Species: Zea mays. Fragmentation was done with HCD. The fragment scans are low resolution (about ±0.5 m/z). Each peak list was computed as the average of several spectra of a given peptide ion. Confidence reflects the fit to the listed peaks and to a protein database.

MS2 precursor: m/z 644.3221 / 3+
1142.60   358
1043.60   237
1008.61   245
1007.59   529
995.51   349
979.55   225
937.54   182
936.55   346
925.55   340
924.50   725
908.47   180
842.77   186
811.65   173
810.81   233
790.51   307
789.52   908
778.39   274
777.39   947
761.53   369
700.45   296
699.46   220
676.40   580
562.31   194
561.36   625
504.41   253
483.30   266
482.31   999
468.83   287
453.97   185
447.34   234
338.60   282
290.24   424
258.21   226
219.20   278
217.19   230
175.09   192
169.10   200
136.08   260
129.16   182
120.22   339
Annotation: 482.31 -> b4; 777.39 -> y7; 789.52 -> b7; 924.50 -> y8; 561.36 -> y5; 676.40 -> y6 or b6; 1007.59 -> b9; 290.24 -> b5^2; 761.53 -> a7; 1142.60 -> y10; 995.51 -> y9; 936.55 -> b8; 925.55 -> y8+i; 120.22 -> Imm-F; 790.51 -> b7+i; 468.83 -> b8^2; 338.60 -> b6^2 or y6^2; 483.30 -> b4+i; 136.08 -> b2^2; 504.41 -> b9^2; 1008.61 -> b9+i; 447.34 -> y4; 175.09 -> y1; 453.97 -> y8-H2O^2; 937.54 -> b8+i
Leading candidate: NRPNPPIFAFTDNANSR (almost certain)
Chemical formula: C84H127N27O26 | Monoisotopic mass: 1929.9446 Da | Intensity explained: 76% | Residues whose order the peaks leave open: N1-R2, P3-N4, P6-I7, T11-D12, A14-S16